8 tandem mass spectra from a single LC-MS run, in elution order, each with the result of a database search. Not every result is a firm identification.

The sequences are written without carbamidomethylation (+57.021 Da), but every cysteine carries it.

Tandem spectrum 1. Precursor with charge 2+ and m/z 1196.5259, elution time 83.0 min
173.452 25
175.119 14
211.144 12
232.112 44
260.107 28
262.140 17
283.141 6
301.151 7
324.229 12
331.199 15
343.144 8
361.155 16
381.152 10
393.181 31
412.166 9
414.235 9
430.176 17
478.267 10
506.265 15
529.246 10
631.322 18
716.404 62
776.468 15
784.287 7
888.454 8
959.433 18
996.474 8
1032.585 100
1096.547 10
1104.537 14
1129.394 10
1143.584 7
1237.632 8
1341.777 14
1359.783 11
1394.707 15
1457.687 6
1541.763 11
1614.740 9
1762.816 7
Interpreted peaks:
y2 +DK: 262.140
y3 +M: 393.181
y4 +I: 506.265
y6 +PL: 716.404
y8 +GD: 888.454
y10 +HA: 1096.547
b2 +CV: 260.107
b3 +T: 361.155
b3-18: 343.144
b4-18: 430.176
b5-18: 529.246
a2: 232.112
int SVN-18: 283.141
int SVN: 301.151
int PLI: 324.229
int HAGD: 381.152
Leading candidate: CVTSVNCACGWHAGDPLIMDK with an M+1 precursor
Certainty: 90%

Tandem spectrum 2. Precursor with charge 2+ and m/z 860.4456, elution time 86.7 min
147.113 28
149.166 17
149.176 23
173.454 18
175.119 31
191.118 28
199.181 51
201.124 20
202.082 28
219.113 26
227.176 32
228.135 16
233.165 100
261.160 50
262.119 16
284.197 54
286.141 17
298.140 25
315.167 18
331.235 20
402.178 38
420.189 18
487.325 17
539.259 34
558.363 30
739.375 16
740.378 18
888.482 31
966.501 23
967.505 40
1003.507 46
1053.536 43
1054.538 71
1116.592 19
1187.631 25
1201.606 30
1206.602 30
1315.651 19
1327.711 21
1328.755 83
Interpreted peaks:
y1 +K: 147.113
y3 +LA: 331.235
y5 +GV: 487.325
y6 +A: 558.363
y10: 888.482
y11 +N[Deamidated]: 1003.507
y12 +L: 1116.592
y13 +A: 1187.631
b2 +AF: 219.113
b4 +NS: 420.189
y2-17: 201.124
b4-18: 402.178
a2: 191.118
int AGV: 228.135
int VLA: 284.197
int LN[Deamidated]G: 286.141
int NSI: 315.167
Leading candidate: AFNSIALN[Deamidated]GTGDAGVLAK
Certainty: 99%

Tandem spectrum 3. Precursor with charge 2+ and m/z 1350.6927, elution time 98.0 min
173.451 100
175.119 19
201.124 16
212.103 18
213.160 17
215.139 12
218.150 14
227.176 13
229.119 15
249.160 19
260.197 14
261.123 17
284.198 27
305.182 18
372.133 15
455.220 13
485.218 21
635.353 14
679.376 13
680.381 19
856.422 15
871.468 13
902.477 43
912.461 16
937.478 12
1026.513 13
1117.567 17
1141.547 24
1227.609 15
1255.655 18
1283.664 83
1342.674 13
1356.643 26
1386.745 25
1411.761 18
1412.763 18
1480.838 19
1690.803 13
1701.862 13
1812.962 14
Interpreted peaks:
y2 +AK: 218.150
y3 +S: 305.182
y8: 902.477
y10 +TN: 1117.567
b2 +IV: 213.160
b3 +A: 284.198
b6 +VHD: 635.353
b8 +NY: 912.461
b11 +SEV: 1227.609
b12 +E: 1356.643
y2-17: 201.124
int PNC: 372.133
int PNCI: 485.218
Leading candidate: IVAVHDNYSEVELITNPNCIISAK with an M+1 precursor
Certainty: 90%

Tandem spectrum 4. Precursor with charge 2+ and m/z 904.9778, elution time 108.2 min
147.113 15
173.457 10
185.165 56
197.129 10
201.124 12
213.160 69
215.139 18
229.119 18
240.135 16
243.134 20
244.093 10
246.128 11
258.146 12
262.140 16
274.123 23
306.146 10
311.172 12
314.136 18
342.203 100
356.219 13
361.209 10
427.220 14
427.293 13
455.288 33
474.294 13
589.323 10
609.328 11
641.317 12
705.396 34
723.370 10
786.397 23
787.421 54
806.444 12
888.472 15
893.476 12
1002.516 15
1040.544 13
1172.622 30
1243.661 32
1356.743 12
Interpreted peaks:
y1 +K: 147.113
y7: 705.396
y8 +T: 806.444
b3 +GIS: 258.146
b3-18: 240.135
b4-18: 311.172
Leading candidate: GISAFIVEAN[Deamidated]TPGFSIGK
Certainty: 65%
Runners-up: GISAFIVEANTPGFSIGK with an M+1 precursor [5%]

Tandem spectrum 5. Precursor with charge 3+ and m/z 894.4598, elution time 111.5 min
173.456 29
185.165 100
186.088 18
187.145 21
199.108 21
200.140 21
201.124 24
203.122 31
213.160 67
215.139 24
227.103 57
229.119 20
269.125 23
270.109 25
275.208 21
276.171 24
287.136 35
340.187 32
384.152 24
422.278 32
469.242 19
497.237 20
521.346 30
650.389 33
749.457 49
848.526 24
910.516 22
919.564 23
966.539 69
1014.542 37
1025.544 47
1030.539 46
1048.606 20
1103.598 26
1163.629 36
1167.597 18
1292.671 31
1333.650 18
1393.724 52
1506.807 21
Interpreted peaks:
y2 +KK: 275.208
y3 +F: 422.278
y4 +V: 521.346
y5 +E: 650.389
y6 +V: 749.457
y7 +V: 848.526
y8 +A: 919.564
y9 +E: 1048.606
y10 +D: 1163.629
y11 +E: 1292.671
y12 +T: 1393.724
y13 +L: 1506.807
b2 +LV: 213.160
a2: 185.165
int TL-28: 187.145
int VE-28: 201.124
int TL: 215.139
int VE: 229.119
int FK: 276.171
Leading candidate: LVAN[Deamidated]TLMNDTTLTEDEAVVEVFKK
Certainty: 50%
Runners-up: LVANTLMN[Deamidated]DTTLTEDEAVVEVFKK [30%]; LVANTLMNDTTLTEDEAVVEVFKK with an M+1 precursor [10%]

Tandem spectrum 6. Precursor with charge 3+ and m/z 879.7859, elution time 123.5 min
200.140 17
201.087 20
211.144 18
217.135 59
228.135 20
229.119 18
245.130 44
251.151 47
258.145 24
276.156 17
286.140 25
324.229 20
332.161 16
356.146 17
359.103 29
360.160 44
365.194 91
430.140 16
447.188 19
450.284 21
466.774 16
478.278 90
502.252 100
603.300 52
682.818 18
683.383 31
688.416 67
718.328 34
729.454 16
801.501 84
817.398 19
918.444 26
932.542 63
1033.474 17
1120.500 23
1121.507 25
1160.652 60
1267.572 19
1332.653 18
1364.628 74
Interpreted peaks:
y2 +EK: 276.156
y4 +PE: 502.252
y5 +T: 603.300
y6 +D: 718.328
y7 +V: 817.398
y8 +T: 918.444
y9 +N[Deamidated]: 1033.474
y10 +S: 1120.500
y11 +F: 1267.572
y12 +P: 1364.628
y12^2: 682.818
b2 +IH: 251.151
b3 +N: 365.194
b4 +I: 478.278
b6 +PL: 688.416
b7 +I: 801.501
b8 +M: 932.542
b8^2: 466.774
b10 +ID: 1160.652
y2-18: 258.145
a4: 450.284
int NI-28: 200.140
int IP: 211.144
int PF-28: 217.135
int NI: 228.135
int ID: 229.119
int PF: 245.130
int IPL: 324.229
int PFS: 332.161
int PEE: 356.146
int MID: 360.160
int PFSN[Deamidated]: 447.188
int PLIMID: 683.383
y10 iso1: 1121.507
Leading candidate: IHNIPLIMIDIPFSN[Deamidated]TVDTPEEK
Certainty: 99%

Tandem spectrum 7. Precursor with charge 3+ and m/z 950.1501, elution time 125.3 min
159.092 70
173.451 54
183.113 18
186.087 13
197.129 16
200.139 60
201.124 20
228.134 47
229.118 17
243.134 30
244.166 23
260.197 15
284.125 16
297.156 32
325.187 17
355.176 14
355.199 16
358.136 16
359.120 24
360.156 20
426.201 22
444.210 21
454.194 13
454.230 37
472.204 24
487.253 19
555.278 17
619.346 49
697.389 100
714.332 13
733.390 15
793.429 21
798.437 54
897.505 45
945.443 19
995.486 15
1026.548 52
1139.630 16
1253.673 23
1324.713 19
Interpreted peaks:
y2 +PK: 244.166
y4 +NE: 487.253
y6 +PL: 697.389
y7 +T: 798.437
y8 +V: 897.505
y9 +E: 1026.548
y10 +L: 1139.630
y11 +N: 1253.673
y12 +A: 1324.713
b4: 359.120
b5 +I: 472.204
b7 +IE: 714.332
y3-18: 355.199
b5-18: 454.194
a5: 444.210
int VT-18: 183.113
int AN: 186.087
int NL-28: 200.139
int VT: 201.124
int NL: 228.134
int DI: 229.118
int IE: 243.134
int DPA: 284.125
int PLN: 325.187
int PAW: 355.176
int PLNE: 454.230
imm. W: 159.092
Leading candidate: GAN[Deamidated]DIIEIEVDPAWANLEVTPLNEPK
Certainty: 85%

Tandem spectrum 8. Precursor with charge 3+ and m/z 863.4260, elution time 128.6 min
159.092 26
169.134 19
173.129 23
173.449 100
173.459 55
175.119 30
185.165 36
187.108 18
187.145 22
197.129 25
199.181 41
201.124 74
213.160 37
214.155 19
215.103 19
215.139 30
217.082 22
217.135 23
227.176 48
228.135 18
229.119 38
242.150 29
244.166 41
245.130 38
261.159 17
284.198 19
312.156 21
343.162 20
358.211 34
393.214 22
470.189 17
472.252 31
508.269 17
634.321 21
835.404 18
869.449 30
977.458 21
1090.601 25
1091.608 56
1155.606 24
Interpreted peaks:
y2 +PK: 244.166
y3 +N: 358.211
y5 +FE: 634.321
y8 +EDV: 977.458
b3 +VAI: 284.198
b8: 835.404
Leading candidate: VAIMYAGEIVEYGTLEDVFENPK with an M+1 precursor
Certainty: 90%

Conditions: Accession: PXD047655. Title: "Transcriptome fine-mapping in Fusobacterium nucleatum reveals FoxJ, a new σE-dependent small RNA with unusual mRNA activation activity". Sample organism: Fusobacterium nucleatum subsp. nucleatum ATCC 23726. Digestion protease: trypsin. Note that the data were acquired on Orbitrap Fusion with HCD fragmentation.